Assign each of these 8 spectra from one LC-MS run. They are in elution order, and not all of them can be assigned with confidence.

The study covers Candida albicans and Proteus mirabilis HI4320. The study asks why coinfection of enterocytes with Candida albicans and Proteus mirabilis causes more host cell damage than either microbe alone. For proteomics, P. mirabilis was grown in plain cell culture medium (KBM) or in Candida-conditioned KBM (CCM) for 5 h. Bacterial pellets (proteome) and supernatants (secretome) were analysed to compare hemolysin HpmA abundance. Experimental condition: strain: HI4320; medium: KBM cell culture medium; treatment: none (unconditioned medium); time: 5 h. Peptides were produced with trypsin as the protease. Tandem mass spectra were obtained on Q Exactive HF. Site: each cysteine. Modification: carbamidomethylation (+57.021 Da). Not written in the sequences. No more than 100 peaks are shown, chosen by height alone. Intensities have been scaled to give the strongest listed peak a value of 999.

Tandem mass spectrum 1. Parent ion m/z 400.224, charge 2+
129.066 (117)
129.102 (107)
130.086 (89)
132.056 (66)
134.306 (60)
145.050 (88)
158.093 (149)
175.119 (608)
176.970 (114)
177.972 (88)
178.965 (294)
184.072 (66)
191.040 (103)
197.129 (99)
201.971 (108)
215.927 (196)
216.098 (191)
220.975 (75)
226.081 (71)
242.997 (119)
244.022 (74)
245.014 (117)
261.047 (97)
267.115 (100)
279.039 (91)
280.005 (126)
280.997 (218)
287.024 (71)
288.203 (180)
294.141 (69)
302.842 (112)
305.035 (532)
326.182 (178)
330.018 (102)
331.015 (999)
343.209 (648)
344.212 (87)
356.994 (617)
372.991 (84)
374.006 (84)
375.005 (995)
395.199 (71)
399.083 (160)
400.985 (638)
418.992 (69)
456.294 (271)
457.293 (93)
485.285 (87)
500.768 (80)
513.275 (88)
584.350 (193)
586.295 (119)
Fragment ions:
158.093: y1-NH3+
175.119: y1+
216.098: b2+
326.182: y3-NH3+
343.209: y3+
344.212: y3+ M+1
456.294: y4+
457.293: y4+ M+1
584.350: y5+
Top hit: TNQLPAR
Probability correct: 0.95
Alternative assignments: -

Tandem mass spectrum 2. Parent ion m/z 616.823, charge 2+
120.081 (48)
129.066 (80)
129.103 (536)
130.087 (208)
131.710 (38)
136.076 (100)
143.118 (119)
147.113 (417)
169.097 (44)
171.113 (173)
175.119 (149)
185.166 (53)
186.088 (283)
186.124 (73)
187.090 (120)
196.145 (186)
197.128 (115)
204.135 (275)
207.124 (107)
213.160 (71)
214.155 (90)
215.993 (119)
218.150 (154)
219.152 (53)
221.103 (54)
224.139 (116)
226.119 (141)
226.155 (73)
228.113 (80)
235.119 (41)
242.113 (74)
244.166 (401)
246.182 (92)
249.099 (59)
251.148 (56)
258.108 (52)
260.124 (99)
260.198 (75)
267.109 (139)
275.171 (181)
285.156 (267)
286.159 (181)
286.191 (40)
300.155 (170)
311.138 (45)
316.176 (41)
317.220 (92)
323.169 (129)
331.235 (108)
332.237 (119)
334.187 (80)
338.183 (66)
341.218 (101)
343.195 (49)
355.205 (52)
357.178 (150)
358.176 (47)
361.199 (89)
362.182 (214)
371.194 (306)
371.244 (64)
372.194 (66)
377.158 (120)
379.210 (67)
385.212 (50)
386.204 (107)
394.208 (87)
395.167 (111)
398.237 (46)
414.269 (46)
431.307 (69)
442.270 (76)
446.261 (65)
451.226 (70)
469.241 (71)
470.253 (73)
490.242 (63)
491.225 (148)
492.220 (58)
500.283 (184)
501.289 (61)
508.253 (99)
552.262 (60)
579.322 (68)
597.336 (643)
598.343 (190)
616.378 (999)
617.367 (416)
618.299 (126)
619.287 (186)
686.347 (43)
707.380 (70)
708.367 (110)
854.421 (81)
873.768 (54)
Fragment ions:
129.103: y1-H2O+
130.087: y1-NH3+
147.113: y1+
186.124: y2-H2O+
204.135: y2+
214.155: a2+
224.139: b2-H2O+
275.171: y3+
323.169: int(QPP)
361.199: b3-H2O+
362.182: b3-NH3+
377.158: int(HEQ-H2O)
379.210: b3+
386.204: y4-NH3+
394.208: int(PPQA)
395.167: int(HEQ)
490.242: b4-H2O+
491.225: b4-NH3+
492.220: int(HEQP)
500.283: y5+
501.289: y5+ M+1
508.253: b4+
597.336: y6+
598.343: y6+ M+1
619.287: b5-NH3+
708.367: y7-NH3+
Top hit: QLHEQPPQAGK
Probability correct: 0.99
Alternative assignments: -

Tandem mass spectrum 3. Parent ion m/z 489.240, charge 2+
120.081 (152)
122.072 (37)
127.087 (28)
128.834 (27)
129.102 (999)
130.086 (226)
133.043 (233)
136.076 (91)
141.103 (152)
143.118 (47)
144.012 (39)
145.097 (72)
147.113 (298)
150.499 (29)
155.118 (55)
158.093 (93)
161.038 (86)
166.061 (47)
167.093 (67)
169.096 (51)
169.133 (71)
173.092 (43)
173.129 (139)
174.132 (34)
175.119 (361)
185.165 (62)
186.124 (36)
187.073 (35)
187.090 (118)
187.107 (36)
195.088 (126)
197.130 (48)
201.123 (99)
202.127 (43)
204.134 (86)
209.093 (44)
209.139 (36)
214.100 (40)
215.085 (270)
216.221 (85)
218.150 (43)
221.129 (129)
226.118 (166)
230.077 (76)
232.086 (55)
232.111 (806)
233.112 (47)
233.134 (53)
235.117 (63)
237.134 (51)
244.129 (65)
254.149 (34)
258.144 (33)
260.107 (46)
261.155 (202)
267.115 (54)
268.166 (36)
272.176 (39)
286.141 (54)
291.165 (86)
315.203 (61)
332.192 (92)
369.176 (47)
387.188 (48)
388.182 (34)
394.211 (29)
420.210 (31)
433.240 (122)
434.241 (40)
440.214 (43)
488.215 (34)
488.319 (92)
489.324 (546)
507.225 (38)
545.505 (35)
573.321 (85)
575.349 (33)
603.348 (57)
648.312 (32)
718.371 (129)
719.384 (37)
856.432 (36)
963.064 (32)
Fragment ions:
129.102: y1-H2O+
130.086: y1-NH3+
133.043: a1+
147.113: y1+
232.111: a2+
244.129: y2-NH3+
260.107: b2+
261.155: y2+
286.141: int(DGI)
332.192: y3+
387.188: int(DGIT)
433.240: y4+
434.241: y4+ M+1
603.348: y6+
718.371: y7+
Top hit: CVDGITANK
Probability correct: 0.99
Alternative assignments: -

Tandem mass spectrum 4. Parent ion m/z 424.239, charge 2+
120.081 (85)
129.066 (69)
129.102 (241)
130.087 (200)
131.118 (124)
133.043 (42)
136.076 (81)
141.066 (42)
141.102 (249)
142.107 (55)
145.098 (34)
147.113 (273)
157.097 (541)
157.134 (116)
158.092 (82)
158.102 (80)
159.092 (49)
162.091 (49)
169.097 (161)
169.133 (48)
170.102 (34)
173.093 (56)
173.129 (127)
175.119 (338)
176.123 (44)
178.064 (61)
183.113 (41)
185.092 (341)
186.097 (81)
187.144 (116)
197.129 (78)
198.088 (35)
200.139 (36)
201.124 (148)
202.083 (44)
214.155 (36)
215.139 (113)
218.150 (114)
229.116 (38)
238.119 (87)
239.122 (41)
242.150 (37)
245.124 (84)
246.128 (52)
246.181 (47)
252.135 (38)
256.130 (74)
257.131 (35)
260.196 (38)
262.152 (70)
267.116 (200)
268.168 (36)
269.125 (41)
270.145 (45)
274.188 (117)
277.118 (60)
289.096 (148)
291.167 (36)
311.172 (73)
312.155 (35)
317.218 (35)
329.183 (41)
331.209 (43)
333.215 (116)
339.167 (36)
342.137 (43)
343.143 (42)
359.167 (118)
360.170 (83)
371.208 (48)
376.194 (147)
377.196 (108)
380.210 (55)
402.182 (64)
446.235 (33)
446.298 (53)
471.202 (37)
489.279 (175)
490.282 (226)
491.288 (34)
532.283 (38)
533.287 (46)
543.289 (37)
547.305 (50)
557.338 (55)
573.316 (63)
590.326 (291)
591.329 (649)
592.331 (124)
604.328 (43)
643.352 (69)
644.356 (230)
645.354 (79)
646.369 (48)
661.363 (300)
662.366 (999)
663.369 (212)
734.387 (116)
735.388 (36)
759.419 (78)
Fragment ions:
129.102: y1-H2O+
130.087: y1-NH3+
133.043: Imm-C(cam)
147.113: y1+
215.139: y4-NH3++
246.181: y2+
333.215: y3+
402.182: b3+
446.298: y4+
734.387: y6+
735.388: y6+ M+1
Top hit: LCQISVK
Probability correct: 0.90
Alternative assignments: -

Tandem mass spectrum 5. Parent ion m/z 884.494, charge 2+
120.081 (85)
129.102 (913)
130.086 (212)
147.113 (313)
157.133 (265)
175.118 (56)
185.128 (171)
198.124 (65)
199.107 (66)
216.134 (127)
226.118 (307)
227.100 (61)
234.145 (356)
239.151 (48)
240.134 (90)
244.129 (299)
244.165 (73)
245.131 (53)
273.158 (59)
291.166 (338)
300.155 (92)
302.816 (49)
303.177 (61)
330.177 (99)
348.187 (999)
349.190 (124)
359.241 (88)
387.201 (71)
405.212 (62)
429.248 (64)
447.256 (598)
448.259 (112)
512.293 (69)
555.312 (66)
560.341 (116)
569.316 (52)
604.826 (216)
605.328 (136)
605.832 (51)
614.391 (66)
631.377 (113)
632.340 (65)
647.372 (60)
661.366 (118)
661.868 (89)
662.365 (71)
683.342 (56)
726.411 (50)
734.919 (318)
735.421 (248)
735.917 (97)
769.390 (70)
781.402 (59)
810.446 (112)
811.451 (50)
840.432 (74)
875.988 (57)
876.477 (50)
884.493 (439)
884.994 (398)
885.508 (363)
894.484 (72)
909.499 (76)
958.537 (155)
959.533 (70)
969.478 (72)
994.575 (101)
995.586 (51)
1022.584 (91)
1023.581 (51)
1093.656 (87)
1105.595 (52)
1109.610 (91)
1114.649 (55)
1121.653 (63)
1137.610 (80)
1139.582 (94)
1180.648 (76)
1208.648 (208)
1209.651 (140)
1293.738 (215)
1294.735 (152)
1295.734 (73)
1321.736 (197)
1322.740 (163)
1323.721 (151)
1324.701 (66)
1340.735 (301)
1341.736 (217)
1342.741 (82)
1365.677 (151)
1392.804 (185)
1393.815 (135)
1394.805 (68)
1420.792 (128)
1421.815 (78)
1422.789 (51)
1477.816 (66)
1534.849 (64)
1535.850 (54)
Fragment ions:
129.102: y1-H2O+
130.086: y1-NH3+
147.113: y1+
157.133: a2+
185.128: b2+
199.107: int(PE-CO)
216.134: y2-H2O+
227.100: int(PE)
234.145: y2+
244.129: int(DK)
245.131: int(DK) M+1
273.158: y3-H2O+
291.166: y3+
300.155: b3+
330.177: y4-H2O+
348.187: y4+
349.190: y4+ M+1
429.248: y5-H2O+
447.256: y5+
448.259: y5+ M+1
512.293: int(PMVAI)
560.341: y6+
604.826: b11++
605.328: b11++ M+1
605.832: b11++ M+2
631.377: y7+
661.366: b12++
661.868: b12++ M+1
662.365: b12++ M+2
726.411: y14-NH3++
734.919: y14++
735.421: y14++ M+1
735.917: y14++ M+2
810.446: b7+
811.451: b7+ M+1
875.988: precursor-NH3++
884.493: precursor++
884.994: precursor++ M+1
958.537: y10+
959.533: y10+ M+1
1109.610: a10+
1114.649: y11+
1137.610: b10+
1180.648: a11+
1208.648: b11+
1209.651: b11+ M+1
1293.738: a12+
1294.735: a12+ M+1
1295.734: a12+ M+2
1321.736: b12+
1322.740: b12+ M+1
1340.735: y13+
1341.736: y13+ M+1
1342.741: y13+ M+2
1392.804: a13+
1393.815: a13+ M+1
1420.792: b13+
1477.816: b14+
1534.849: b15+
1535.850: b15+ M+1
Top hit: ALDKPERPMVAIVGGSK
Probability correct: 0.99
Alternative assignments: -

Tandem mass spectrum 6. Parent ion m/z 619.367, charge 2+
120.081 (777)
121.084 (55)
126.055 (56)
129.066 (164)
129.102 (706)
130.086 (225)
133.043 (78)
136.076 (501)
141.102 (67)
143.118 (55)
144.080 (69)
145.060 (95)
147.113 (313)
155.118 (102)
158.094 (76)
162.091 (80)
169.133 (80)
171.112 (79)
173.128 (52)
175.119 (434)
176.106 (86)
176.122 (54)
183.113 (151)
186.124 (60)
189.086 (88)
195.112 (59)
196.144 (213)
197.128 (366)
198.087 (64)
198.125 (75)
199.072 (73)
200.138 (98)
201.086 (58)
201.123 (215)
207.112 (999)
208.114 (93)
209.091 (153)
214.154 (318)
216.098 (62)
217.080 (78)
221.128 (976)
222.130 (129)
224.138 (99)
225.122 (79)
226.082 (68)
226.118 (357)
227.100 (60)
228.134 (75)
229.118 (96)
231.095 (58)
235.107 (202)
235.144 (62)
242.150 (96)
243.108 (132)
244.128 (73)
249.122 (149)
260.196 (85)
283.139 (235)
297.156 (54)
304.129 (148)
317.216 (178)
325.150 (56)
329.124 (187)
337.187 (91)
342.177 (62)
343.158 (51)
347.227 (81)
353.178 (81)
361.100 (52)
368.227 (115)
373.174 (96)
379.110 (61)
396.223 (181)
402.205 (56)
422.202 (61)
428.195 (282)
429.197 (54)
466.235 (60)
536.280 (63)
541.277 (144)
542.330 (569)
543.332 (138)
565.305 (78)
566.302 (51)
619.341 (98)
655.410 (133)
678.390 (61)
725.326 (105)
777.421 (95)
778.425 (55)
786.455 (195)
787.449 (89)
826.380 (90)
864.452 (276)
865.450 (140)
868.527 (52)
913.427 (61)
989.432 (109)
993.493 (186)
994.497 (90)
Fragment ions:
129.102: y1-H2O+
130.086: y1-NH3+
147.113: y1+
214.154: a2+
224.138: b2-H2O+
225.122: b2-NH3+
242.150: b2+
260.196: y2+
317.216: y3+
353.178: b3-NH3+
466.235: b4-H2O+
542.330: y5+
543.332: y5+ M+1
565.305: b5-H2O+
655.410: y6+
678.390: b6-H2O+
868.527: y8+
Top hit: QIQNVLPQGIK
Probability correct: 0.99
Alternative assignments: -

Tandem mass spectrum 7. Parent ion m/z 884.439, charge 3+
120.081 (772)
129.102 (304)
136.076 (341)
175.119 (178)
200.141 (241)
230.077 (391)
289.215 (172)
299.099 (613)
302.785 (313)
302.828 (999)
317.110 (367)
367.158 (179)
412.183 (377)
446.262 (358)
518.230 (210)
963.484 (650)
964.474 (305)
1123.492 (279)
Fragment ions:
120.081: Imm-F
129.102: y1-H2O+
230.077: b2+
299.099: b3-H2O+
317.110: b3+
412.183: b4-H2O+
446.262: y4+
963.484: y9+
Top hit: DNSILFIENVGNLVCPASFDLGEK
Probability correct: 0.60
Alternative assignments: -

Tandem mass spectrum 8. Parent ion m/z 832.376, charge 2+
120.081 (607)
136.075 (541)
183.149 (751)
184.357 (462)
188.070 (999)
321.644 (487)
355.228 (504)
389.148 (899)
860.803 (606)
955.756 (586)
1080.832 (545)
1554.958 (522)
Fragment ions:
120.081: Imm-F
136.075: Imm-Y
389.148: b3+
Top hit: [Gln->pyro-Glu]-QYNPFLQDEMPIW
Probability correct: 0.60
Alternative assignments: -